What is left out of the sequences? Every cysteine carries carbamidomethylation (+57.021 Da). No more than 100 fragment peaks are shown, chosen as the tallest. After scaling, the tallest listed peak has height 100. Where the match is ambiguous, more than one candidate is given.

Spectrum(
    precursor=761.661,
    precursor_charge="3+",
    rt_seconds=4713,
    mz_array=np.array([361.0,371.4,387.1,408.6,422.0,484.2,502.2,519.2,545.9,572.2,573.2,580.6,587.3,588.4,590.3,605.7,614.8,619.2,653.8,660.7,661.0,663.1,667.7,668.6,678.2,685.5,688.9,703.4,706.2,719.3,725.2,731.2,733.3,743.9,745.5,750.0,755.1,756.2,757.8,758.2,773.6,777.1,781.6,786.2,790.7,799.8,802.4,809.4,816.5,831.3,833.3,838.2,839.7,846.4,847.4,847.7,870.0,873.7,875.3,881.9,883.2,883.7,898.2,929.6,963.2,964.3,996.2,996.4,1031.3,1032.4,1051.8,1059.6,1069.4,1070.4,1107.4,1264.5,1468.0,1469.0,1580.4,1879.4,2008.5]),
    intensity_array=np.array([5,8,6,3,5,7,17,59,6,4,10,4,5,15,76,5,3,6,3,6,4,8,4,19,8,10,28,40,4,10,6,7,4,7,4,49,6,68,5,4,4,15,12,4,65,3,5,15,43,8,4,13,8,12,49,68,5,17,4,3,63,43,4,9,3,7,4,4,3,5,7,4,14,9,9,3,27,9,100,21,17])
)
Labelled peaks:
519.2: y4
590.3: y5 +A
703.4: y6 +L
816.5: y7 +I
929.6: y8 +I
660.7: y12++
846.4: y16++
663.1: b6
777.1: b7 +N
963.2: b9 +AD
1107.4: b11 +GS
678.2: b13++ +SC
1580.4: b15 +II
790.7: b15++
847.7: b16++ +L
883.2: b17++ +A
1069.4: b20++ +NEE
387.1: y3-H2O
572.2: y5-H2O
573.2: y5-NH3
685.5: y6-H2O
831.3: b8-NH3
668.6: b13-H2O++
725.2: b14-H2O++
873.7: b17-H2O++
838.2: b16-H2O++ or y16-NH3++
Peptide candidates:
1. VGDCCANADGSSCIILANEEK 0.99
Modified residues: only the fixed ones; Formula: C89H147N27O37S3; Monoisotopic mass: 2281.9613 Da; Intensity explained: 54%; From protein: propanoyl-CoA C-acyltransferase (TOL2_C11420, K0NE83); Position in protein: 208-228; Protein's organism: Desulfobacula toluolica; Observed mass: 2281.961 Da

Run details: Source organism: Desulfobacula toluolica Tol2. The sample: strain: Tol2; material: cells. Digest: trypsin. Acquired on Bruker Daltonics amaZon series. Fragment masses are of low resolution, good to about 0.5 m/z.